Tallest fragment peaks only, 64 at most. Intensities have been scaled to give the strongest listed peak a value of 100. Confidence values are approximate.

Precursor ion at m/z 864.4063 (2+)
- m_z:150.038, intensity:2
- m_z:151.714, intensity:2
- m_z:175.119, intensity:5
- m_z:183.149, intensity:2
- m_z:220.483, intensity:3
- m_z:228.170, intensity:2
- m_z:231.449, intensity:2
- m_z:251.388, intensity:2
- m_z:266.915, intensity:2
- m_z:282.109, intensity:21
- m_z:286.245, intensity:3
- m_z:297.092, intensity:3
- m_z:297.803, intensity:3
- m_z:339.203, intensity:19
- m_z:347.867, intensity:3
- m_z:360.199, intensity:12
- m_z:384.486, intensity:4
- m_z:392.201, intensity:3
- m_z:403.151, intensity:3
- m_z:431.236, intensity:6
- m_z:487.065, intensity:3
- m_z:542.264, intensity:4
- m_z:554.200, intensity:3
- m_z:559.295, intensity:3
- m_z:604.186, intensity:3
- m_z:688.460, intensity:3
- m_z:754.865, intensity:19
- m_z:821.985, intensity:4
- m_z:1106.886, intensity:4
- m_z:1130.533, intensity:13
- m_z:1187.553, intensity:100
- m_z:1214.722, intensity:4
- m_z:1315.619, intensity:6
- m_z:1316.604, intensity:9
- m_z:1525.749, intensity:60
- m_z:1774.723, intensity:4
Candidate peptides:
  DSPLQGGGQQNSQAGQR - near certain
Modified residues: none
Formula: C67H110N26O28
Calculated mass: 1726.7983 Da
Mass error: -0.1 ppm
Cleavages seen: 8 of 16
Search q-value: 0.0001
What each peak is:
- m_z:150.038, intensity:2, id:n/a
- m_z:151.714, intensity:2, id:n/a
- m_z:175.119, intensity:5, id:y1
- m_z:183.149, intensity:2, id:n/a
- m_z:220.483, intensity:3, id:n/a
- m_z:228.170, intensity:2, id:n/a
- m_z:231.449, intensity:2, id:n/a
- m_z:251.388, intensity:2, id:n/a
- m_z:266.915, intensity:2, id:n/a
- m_z:282.109, intensity:21, id:b3-H2O
- m_z:286.245, intensity:3, id:n/a
- m_z:297.092, intensity:3, id:n/a
- m_z:297.803, intensity:3, id:n/a
- m_z:339.203, intensity:19, id:PLQ internal
- m_z:347.867, intensity:3, id:n/a
- m_z:360.199, intensity:12, id:y3
- m_z:384.486, intensity:4, id:n/a
- m_z:392.201, intensity:3, id:n/a
- m_z:403.151, intensity:3, id:n/a
- m_z:431.236, intensity:6, id:y4
- m_z:487.065, intensity:3, id:n/a
- m_z:542.264, intensity:4, id:y5-NH3
- m_z:554.200, intensity:3, id:n/a
- m_z:559.295, intensity:3, id:y5
- m_z:604.186, intensity:3, id:n/a
- m_z:688.460, intensity:3, id:n/a
- m_z:754.865, intensity:19, id:y15-NH3++
- m_z:821.985, intensity:4, id:n/a
- m_z:1106.886, intensity:4, id:n/a
- m_z:1130.533, intensity:13, id:y11
- m_z:1187.553, intensity:100, id:y12
- m_z:1214.722, intensity:4, id:n/a
- m_z:1315.619, intensity:6, id:y13
- m_z:1316.604, intensity:9, id:n/a
- m_z:1525.749, intensity:60, id:y15
- m_z:1774.723, intensity:4, id:n/a

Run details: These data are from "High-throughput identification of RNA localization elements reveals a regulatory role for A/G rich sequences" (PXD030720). Species of origin: Mus musculus. Experimental condition: material: RNA pull-down eluate from differentiated neuronal cell lysate; extract: desthiobiotinylated RNA affinity purification. The digest was prepared with trypsin. Mass spectrometer: Q Exactive HF. Where isotope peaks gave a fragment's charge, it was converted to its singly charged m/z.